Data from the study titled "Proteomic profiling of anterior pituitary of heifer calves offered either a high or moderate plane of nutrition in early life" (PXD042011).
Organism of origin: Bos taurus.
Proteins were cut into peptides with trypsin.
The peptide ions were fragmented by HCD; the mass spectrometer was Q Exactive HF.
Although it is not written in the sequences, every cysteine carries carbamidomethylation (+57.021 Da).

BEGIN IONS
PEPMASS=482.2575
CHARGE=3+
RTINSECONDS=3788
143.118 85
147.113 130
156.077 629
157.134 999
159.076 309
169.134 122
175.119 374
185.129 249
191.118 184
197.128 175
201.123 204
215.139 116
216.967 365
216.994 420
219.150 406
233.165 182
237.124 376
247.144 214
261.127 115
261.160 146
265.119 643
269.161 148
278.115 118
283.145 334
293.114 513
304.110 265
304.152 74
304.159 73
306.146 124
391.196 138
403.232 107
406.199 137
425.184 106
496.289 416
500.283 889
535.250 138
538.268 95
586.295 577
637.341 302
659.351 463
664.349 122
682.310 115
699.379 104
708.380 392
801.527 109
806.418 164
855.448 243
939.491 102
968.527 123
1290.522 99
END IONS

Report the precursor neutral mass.
1443.751 Da = 3 × (m/z − 1.00728).

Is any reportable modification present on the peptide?
The answer is no.

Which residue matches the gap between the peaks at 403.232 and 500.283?
The two peaks differ by 97.051; this matches proline (P), residue mass 97.053.

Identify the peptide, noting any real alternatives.
1. ALYELFAHPVER: 0.99

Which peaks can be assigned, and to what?
| m/z | ion |
|---|---|
| 157.134 | a2 |
| 175.119 | y1 |
| 185.129 | b2 |
| 304.159 | y2 |
| 403.232 | y3 |
| 406.199 | internal-LYE |
| 500.283 | y4 |
| 637.341 | y5 |
| 708.380 | y6 |
| 855.448 | y7 |
| 968.527 | y8 |

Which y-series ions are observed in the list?
y1, y2, y3, y4, y5, y6, y7 and y8.

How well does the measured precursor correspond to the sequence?
m/z calculated: 482.2576. Resulting error: -0.3 ppm.

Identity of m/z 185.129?
That peak, m/z 185.129, is b2: the first 2 residues (AL), charge 1+.

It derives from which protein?
Transmembrane protein 231 (TMEM231, A7MB75), residues 2 to 13.